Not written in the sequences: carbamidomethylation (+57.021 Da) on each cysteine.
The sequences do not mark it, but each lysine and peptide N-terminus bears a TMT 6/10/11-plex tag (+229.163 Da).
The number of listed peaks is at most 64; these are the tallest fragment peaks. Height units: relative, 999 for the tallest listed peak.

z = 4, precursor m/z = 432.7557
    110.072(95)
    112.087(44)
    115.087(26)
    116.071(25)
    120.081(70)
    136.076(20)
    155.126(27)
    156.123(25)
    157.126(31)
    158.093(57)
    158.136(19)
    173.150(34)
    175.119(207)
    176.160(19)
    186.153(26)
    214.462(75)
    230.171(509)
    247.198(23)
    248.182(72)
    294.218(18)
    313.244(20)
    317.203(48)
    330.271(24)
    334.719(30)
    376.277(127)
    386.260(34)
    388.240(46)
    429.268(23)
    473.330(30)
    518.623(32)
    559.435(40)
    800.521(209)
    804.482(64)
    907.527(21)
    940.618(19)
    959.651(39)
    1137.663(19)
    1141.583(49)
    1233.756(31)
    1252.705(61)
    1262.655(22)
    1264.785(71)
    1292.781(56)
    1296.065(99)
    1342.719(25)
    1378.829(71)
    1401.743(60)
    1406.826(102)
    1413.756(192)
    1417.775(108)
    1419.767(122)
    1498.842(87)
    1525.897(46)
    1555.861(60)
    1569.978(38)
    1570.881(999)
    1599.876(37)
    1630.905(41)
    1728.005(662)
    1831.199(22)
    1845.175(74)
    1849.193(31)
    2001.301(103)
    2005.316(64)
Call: KCGMKNFR
Confidence: 0.90
Molecular formula: C67[13C]12H133N18[15N]3O17S2; Monoisotopic mass: 1726.9943 Da; Error: -0.4 ppm; Explained intensity: 36%; Cleavages seen: 5 of 7; Protein match: Ubiquitin-conjugating enzyme E2 L3 (UBE2L3, P68036); Residues: 16-23; Order taken from the database: C2-G3, M4-K5
Annotation: y1 +R (175.12), y7 (1141.58), b1++ +K (294.22), b3 +CG (804.48), b5 +MK (1292.78), b6 +N (1406.83), y1-NH3 (158.09), a1 (559.44), a5 (1264.79), a6 (1378.83), precursor (1728.01), Imm-R-NH3 (112.09), Imm-F (120.08), whole tag (230.17)

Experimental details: In terms of species, the sample is from Homo sapiens. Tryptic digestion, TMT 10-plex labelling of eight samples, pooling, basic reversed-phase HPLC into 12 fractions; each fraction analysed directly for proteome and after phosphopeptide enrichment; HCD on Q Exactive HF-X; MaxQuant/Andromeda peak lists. Conditions of this sample: strain: iPSC line with NKX2-1 GFP and SFTPC tdTomato reporters; material: iPSC-derived alveolar epithelial type 2 cells; genotype: doxycycline-inducible KRAS G12D in AAVS1; extract: whole proteome; tmt mix: doxycycline vs vehicle. Digested with trypsin. The data come from Q Exactive HF-X. Note that fragments of known charge are reported as if singly charged.